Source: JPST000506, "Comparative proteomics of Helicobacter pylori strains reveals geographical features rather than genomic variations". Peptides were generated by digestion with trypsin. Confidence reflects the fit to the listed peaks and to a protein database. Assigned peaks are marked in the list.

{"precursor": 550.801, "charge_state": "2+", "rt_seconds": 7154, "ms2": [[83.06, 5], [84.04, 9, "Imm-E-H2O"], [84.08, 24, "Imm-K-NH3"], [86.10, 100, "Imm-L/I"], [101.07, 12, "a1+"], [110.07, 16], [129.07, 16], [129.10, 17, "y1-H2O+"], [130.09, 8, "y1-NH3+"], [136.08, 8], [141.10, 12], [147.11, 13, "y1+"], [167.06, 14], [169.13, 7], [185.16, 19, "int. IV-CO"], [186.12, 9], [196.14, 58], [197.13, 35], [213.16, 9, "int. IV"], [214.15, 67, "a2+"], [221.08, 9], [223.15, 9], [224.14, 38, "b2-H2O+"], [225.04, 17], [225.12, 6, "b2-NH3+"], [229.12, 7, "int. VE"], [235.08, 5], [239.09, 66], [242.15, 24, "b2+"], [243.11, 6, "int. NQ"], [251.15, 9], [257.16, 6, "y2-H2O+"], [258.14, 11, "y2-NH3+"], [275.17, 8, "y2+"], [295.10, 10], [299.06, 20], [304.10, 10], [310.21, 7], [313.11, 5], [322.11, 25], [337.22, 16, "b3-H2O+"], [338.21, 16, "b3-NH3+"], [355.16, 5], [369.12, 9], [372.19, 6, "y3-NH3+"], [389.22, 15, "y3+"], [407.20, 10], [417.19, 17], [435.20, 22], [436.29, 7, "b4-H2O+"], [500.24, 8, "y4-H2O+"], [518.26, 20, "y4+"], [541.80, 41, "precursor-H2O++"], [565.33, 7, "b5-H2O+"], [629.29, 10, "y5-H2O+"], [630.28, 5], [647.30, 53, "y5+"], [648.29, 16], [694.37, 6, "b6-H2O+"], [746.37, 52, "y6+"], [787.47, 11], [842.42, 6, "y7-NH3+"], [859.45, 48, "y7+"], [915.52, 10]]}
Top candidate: QIIVEENQK
Probability: 0.65
Other possibilities: QILVEENQK, probability 0.30
Precursor neutral mass: 1099.587 Da